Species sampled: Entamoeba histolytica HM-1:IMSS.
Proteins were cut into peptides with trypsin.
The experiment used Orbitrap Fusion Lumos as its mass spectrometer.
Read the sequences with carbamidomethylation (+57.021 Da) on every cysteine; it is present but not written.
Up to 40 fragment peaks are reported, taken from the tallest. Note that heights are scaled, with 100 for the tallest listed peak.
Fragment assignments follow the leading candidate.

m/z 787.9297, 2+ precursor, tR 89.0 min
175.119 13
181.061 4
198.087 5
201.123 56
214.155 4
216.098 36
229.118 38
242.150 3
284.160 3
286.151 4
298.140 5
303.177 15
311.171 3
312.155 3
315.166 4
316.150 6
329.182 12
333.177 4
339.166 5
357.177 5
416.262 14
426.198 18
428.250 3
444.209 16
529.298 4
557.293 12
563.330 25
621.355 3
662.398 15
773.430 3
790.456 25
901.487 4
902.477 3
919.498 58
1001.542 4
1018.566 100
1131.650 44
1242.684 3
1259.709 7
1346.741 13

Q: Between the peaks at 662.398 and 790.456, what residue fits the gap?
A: For a gap of 128.058, the match is glutamine (Q), with residue mass 128.059.

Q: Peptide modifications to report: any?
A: Nope.

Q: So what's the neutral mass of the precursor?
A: 1573.845 Da; that is (m/z − 1.00728) times 2.

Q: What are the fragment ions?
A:
y1+	175.12
y2+	303.18
y3+	416.26
y4+	563.33
y5+	662.40
y6+	790.46
y7+	919.50
y8+	1018.57
y9+	1131.65
y10+	1259.71
y11+	1346.74
b2+	229.12
b3+	316.15
b4+	444.21
b5+	557.29
y2-NH3+	286.15
y6-NH3+	773.43
y7-H2O+	901.49
y7-NH3+	902.48
y8-NH3+	1001.54
y10-NH3+	1242.68
y10-H2O++	621.36
b3-H2O+	298.14
b4-H2O+	426.20
a2+	201.12
a5+	529.30
int(SQ-H2O)	198.09
int(QI-CO)	214.16
int(SQ)	216.10
int(QI)	242.15
int(ISQ-H2O)	311.17
int(ISQ)	329.18
int(VEQ-H2O)	339.17
int(VEQ)	357.18
int(SQIV)	428.25

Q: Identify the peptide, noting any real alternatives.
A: DISQIVEQVFIQR (0.99)

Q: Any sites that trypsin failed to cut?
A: None.

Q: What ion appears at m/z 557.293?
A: At m/z 557.293 the ion is b5+, which denotes the first 5 residues (DISQI), charge 1+.

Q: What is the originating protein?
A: Hydroxylamine reductase, putative (EHI_004600, A0A8U0WP49), residues 83 to 95.